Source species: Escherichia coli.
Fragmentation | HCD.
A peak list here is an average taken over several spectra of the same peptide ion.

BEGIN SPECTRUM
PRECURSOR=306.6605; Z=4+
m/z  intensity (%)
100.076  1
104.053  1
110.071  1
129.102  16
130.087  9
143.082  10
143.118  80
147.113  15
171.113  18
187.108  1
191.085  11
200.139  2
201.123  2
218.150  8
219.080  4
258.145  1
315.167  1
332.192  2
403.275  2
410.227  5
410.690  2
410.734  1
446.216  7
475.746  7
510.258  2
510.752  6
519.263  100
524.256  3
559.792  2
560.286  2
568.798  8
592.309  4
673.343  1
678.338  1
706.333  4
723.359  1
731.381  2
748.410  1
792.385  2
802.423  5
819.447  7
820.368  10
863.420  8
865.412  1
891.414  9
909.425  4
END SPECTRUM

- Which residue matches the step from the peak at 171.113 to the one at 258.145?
  With a residue mass of 87.032, serine (S) matches the gap of 87.032.

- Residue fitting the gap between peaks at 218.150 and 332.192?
  The spacing comes out at 114.042. That corresponds to asparagine (N), residue mass 114.043.

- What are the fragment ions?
  - y1 +K, 147.113
- y2 +A, 218.150
- y3 +N, 332.192
- y5 +PY, 592.309
- y6 +R, 748.410
- y7 +A, 819.447
- y7(2+), 410.227
- b2 +AV, 171.113
- b3 +S, 258.145
- y1-H2O, 129.102
- y1-NH3, 130.087
- y2-H2O, 200.139
- y2-NH3, 201.123
- y3-NH3, 315.167
- y6-NH3, 731.381
- y7-NH3, 802.423
- a2, 143.118
- internal VS, 187.108
- internal M[Oxidation]A-CO, 191.085
- internal M[Oxidation]A, 219.080
- immonium M, 104.053
- y7(2+) isotope, 410.734

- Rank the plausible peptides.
  - AVSM[Oxidation]ARPYNAK | confident

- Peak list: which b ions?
  b2 and b3.

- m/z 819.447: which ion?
  Identity of m/z 819.447: y7 - the last 7 residues (ARPYNAK), charge 1+.